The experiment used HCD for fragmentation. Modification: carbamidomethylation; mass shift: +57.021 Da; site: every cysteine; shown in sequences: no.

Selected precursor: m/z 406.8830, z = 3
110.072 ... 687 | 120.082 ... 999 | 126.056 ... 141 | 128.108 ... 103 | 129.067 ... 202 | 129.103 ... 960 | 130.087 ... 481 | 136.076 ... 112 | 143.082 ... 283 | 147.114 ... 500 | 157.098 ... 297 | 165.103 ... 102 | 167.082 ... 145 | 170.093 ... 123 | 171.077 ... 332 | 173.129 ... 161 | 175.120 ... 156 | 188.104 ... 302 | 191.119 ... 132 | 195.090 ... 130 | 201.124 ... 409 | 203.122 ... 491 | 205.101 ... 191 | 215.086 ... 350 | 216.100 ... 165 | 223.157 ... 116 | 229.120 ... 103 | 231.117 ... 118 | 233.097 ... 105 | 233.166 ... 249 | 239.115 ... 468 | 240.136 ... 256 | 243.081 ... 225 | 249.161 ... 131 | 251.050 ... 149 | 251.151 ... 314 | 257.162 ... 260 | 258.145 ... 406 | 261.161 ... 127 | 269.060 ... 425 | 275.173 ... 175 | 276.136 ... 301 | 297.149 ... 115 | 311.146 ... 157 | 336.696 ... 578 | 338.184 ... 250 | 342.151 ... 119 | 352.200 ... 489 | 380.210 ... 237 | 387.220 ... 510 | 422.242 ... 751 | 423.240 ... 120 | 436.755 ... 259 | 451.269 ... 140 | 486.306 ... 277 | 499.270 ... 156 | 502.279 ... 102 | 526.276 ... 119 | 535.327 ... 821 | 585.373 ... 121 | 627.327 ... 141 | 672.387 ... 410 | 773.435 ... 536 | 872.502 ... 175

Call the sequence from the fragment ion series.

Taking the precursor at m/z 406.8830 with its charge of 3+, we get a neutral mass of 1217.627 Da.

We read the y series from the C-terminus, starting from water plus a proton (19.018):
y1 147.114: +128.096 = K
y2 275.173: +128.059 = Q
y3 422.242: +147.069 = F
y4 535.327: +113.085 = L/I
y5 672.387: +137.060 = H
y6 773.435: +101.048 = T
y7 872.502: +99.067 = V
From the last y ion to the intact peptide (MH+): 346.13 = a gap (residues unknown)

Partial sequence: <346.13>VTHLFQK. Read L as L or I.

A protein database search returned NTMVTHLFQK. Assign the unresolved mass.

- NTM: calculated 346.131, observed 346.13
The whole peptide comes to 1217.623 Da, against 1217.627 measured.

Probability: 0.99
Peaks accounted for:
- H immonium, 110.07
- F immonium, 120.08
- y1-H2O, 129.10
- y1-NH3, 130.09
- y1, 147.11
- int VT-CO, 173.13
- a2, 188.10
- int VT, 201.12
- int MV-CO, 203.12
- int TM-CO, 205.10
- int TM-H2O, 215.09
- b2, 216.10
- int HL-CO, 223.16
- int MV, 231.12
- int TM, 233.10
- int LF-CO, 233.17
- int TH, 239.12
- int HL, 251.15
- y2-H2O, 257.16
- y2-NH3, 258.15
- int LF, 261.16
- y2, 275.17
- int FQ, 276.14
- y5²⁺, 336.70
- int VTH, 338.18
- int THL, 352.20
- y6²⁺, 387.22
- y3, 422.24
- y7²⁺, 436.76
- int VTHL, 451.27
- int THLF, 499.27
- y8²⁺, 502.28
- int HLFQ, 526.28
- y4, 535.33
- y5, 672.39
- y6, 773.44
- y7, 872.50